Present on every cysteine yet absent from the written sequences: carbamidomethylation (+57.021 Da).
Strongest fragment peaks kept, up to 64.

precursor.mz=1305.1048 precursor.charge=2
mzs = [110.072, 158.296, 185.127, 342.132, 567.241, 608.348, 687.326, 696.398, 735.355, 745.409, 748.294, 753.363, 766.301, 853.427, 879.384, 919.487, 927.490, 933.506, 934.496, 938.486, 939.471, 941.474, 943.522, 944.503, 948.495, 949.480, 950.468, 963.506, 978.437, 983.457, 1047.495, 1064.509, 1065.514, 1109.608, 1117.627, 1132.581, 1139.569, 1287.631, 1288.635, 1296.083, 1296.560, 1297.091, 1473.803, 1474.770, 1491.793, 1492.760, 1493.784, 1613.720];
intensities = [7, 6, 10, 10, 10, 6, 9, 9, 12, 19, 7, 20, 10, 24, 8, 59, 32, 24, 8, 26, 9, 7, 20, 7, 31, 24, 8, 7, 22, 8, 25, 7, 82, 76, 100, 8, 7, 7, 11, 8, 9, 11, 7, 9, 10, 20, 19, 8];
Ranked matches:
1. SCSSSSAVIVPQPEDPDR[+10.0083]ANTSER[+10.0083], probability 0.90
Mods: a heavy SILAC label on R18 and a heavy SILAC label on R24 | Formula: C91[13C]12H169N25[15N]8O43S | Explained intensity: 23% | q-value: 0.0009 | Protein match: E3 ubiquitin-protein ligase TRIP12 (TRIP12, Q14669) | Location: 34-57 | Protein's organism: Homo sapiens | Residues the ladder does not order: S1-V8, V10-D15, P16-D17, A19-E23
Peak labels: 185.127 y1 +R[+10.0083], 687.326 y6, 853.427 y7 +R[+10.0083], 1065.514 y9 +PD, 766.301 b8, 879.384 b9 +I, 1047.495 y9-H2O, 1613.720 y14-H2O, 748.294 b8-H2O, 1296.083 precursor-H2O²⁺, 567.241 int(PQPED)

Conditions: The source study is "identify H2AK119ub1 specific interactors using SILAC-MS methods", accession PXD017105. Sample species: Homo sapiens. Recorded for this sample: strain: HEK293T; material: nuclear extract pull-down; extract: mononucleosome pull-down, in-gel digest; bait: H2AK119ub1 mononucleosome and unmodified H2A mononucleosome mixed. Digestion of the proteins employed trypsin. Spectra were recorded on Q Exactive using HCD fragmentation.